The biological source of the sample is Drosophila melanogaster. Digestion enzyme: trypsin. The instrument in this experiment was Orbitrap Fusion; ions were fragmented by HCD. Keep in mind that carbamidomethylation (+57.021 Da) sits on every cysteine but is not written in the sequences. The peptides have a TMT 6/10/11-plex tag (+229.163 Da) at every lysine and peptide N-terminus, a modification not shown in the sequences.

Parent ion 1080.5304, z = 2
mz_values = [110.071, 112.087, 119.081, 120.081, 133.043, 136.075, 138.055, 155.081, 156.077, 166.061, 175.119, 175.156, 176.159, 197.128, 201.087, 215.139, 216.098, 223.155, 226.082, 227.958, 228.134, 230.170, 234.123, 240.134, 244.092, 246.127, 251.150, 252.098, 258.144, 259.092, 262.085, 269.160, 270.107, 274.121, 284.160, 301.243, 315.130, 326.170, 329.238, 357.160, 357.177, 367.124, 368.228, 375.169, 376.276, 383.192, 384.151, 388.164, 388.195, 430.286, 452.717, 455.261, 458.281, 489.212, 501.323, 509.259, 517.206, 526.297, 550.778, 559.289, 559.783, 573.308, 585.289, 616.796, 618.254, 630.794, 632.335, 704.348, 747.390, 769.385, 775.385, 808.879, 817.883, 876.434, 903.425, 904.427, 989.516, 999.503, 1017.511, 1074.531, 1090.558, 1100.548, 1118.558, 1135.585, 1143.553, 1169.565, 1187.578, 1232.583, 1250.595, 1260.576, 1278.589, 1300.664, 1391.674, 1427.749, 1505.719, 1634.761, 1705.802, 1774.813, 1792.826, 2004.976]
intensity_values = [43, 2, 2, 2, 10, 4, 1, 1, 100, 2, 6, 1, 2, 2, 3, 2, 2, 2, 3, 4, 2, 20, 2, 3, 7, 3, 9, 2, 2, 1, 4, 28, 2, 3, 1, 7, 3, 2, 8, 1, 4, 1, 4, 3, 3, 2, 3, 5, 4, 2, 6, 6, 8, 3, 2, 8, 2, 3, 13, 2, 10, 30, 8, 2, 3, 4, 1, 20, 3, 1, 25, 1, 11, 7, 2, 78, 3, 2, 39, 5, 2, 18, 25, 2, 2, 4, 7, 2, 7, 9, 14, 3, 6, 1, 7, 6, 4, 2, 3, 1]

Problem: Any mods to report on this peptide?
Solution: No modification to report.

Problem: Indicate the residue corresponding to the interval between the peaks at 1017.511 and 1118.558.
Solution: The spacing of 101.047 matches threonine (T), whose residue mass is 101.048.

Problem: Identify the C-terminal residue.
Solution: Histidine, i.e. H.

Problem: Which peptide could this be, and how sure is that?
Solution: VEDMAELTCLNEASVLH
How sure: confident

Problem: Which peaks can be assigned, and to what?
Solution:
| m/z | ion |
|---|---|
| 110.071 | imm. H |
| 133.043 | imm. C(cam) |
| 156.077 | y1 |
| 197.128 | internal LT-18 |
| 201.087 | internal AE |
| 215.139 | internal LT |
| 216.098 | internal NE-28 |
| 226.082 | internal NE-18 |
| 228.134 | internal LN |
| 230.170 | whole tag |
| 240.134 | internal ASV-18 |
| 244.092 | internal NE |
| 246.127 | internal CL-28 |
| 251.150 | y2-18 |
| 258.144 | internal ASV |
| 262.085 | internal TC |
| 269.160 | y2 |
| 274.121 | internal CL |
| 301.243 | a1 |
| 315.130 | internal NEA |
| 329.238 | b1 |
| 357.160 | internal LTC-18 |
| 357.177 | internal LNE |
| 368.228 | y3 |
| 375.169 | internal LTC |
| 388.164 | internal CLN |
| 430.286 | a2 |
| 455.261 | y4 |
| 458.281 | b2 |
| 489.212 | internal TCLN |
| 517.206 | internal CLNE |
| 526.297 | y5 |
| 573.308 | b3 |
| 704.348 | b4 |
| 747.390 | a5 |
| 769.385 | y7 |
| 775.385 | b5 |
| 876.434 | a6 |
| 904.427 | b6 |
| 989.516 | a7 |
| 999.503 | b7-18 |
| 1017.511 | b7 |
| 1090.558 | a8 |
| 1100.548 | b8-18 |
| 1118.558 | b8 |
| 1143.553 | y10 |
| 1250.595 | a9 |
| 1260.576 | b9-18 |
| 1278.589 | b9 |
| 1391.674 | b10 |
| 1505.719 | b11 |
| 1634.761 | b12 |
| 1705.802 | b13 |
| 1774.813 | b14-18 |
| 1792.826 | b14 |
| 2004.976 | b16 |